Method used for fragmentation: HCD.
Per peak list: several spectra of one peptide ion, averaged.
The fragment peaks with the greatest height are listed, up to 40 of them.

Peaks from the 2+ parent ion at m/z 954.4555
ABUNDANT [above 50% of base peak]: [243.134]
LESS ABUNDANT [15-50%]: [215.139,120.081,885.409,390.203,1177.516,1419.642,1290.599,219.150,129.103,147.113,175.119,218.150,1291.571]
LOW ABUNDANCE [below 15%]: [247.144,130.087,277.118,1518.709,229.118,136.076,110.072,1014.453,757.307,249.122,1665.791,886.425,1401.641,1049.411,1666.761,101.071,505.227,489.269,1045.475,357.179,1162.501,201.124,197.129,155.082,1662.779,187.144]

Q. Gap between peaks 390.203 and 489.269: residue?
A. With a residue mass of 99.068, valine (V) matches the gap of 99.066.

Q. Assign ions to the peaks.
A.
147.113: y1 +K
218.150: y2 +A
1014.453: y9
1177.516: y10 +Y
1290.599: y11 +I
1419.642: y12 +E
1518.709: y13 +V
1665.791: y14 +F
243.134: b2 +IE
390.203: b3 +F
489.269: b4 +V
129.103: y1-H2O
130.087: y1-NH3
201.124: y2-NH3
1401.641: y12-H2O
215.139: a2
219.150: internal FV-CO
229.118: internal VE
247.144: internal FV
249.122: internal EF-CO
277.118: internal EF
505.227: internal EFVE
101.071: imm(Q)
120.081: imm(F)
136.076: imm(Y)

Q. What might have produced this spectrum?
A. IEFVEIYEPFSEGQAK with a sodium ion in place of a proton (+21.982 Da) (unlocalised)
ID confidence: 99%

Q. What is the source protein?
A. Glutamate synthase [NADPH] small chain (gltD, P09832), residues 26 to 41.